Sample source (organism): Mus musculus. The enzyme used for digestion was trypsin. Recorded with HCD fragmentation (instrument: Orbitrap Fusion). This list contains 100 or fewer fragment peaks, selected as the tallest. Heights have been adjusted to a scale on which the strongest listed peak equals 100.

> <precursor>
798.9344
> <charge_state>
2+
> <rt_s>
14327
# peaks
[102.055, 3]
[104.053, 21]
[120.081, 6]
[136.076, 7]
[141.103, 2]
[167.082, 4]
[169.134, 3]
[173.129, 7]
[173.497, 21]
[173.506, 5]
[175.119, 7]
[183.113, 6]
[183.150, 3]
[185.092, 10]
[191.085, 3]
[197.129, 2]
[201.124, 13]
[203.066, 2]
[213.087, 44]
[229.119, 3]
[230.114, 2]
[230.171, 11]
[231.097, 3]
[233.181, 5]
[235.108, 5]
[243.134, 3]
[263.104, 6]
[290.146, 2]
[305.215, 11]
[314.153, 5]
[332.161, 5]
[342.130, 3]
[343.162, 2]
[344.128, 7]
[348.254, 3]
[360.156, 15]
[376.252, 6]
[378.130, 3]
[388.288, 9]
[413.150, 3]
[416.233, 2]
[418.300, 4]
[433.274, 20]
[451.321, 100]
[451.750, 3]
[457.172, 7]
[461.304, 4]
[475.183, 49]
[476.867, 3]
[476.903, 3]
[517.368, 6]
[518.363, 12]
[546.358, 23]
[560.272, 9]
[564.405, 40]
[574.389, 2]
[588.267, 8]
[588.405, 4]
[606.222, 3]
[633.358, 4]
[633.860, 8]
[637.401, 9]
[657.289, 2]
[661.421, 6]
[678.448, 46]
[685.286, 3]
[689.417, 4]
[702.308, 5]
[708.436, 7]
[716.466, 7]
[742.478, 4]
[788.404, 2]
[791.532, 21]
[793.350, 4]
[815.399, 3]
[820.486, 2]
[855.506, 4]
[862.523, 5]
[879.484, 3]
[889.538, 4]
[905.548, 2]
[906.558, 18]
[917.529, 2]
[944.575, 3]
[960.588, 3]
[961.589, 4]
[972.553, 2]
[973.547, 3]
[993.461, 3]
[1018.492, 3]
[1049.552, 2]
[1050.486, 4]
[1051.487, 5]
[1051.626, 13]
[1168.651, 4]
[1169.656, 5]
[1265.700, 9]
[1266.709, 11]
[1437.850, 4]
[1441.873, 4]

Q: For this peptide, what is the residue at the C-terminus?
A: Lysine, symbol K.

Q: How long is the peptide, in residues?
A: Residues: 11.

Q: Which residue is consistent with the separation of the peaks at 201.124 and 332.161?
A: The two peaks differ by 131.037; this matches methionine (M), residue mass 131.040.

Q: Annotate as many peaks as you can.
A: {"451.321": "y1+", "564.405": "y2+", "678.448": "y3+", "791.532": "y4+", "906.558": "y5+", "1168.651": "y7+", "1265.700": "y8+", "633.358": "y8++", "201.124": "b2+", "332.161": "b3+", "661.421": "y3-NH3+", "889.538": "y5-NH3+", "183.113": "b2-H2O+", "314.153": "b3-H2O+", "173.129": "a2+", "343.162": "int(DLN)", "344.128": "int(MPD)", "360.156": "int(PDF)", "378.130": "int(DFD)", "475.183": "int(PDFD)", "588.267": "int(PDFDL)", "702.308": "int(PDFDLN)", "104.053": "immonium M", "120.081": "immonium F", "305.215": "whole tag", "1169.656": "y7+ isotope", "1266.709": "y8+ isotope"}

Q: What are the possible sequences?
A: ISMPDFDLNLK[TMTpro], 0.99

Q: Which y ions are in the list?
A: y1, y2, y3, y4, y5, y7 and y8.